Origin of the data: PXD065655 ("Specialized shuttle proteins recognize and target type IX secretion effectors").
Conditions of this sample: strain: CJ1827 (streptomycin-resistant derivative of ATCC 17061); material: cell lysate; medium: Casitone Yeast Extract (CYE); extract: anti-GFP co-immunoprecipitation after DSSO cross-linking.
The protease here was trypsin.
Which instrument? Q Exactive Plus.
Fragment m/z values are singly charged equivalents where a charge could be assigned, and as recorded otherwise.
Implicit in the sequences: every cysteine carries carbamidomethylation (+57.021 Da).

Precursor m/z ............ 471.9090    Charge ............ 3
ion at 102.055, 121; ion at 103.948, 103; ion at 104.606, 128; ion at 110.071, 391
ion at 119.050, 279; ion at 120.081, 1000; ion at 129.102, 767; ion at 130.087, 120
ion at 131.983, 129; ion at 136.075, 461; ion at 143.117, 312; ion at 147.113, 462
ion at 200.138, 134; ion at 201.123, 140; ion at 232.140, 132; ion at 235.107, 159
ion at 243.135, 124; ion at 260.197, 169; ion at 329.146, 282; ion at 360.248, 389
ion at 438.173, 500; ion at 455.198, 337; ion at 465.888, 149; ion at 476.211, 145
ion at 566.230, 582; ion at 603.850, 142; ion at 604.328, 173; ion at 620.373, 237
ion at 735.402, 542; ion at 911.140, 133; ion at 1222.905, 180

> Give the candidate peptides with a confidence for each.
- HNGEQLDVNFIK (99%)

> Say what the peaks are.
120.081 -> immonium F; 129.102 -> y(1)-H2O; 566.230 -> b(5); 735.402 -> y(6); 438.173 -> b(4); 147.113 -> y(1); 110.071 -> immonium H; 329.146 -> int. DVN; 620.373 -> y(5); 260.197 -> y(2); 476.211 -> int. DVNF; 102.055 -> immonium E; 130.087 -> y(1)-NH3

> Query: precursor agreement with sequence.
Theoretical m/z = 471.9089, thus error = +0.2 ppm.

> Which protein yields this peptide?
Uncharacterized protein (SAMN05444388_108190, A0A1M6PS44), residues 26 to 37; number of other genes with the same peptide: 1.

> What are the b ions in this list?
b4 and b5.

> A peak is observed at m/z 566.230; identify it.
The peak at m/z 566.230 is the ion b(5), which here means the first 5 residues (HNGEQ), charge 1+.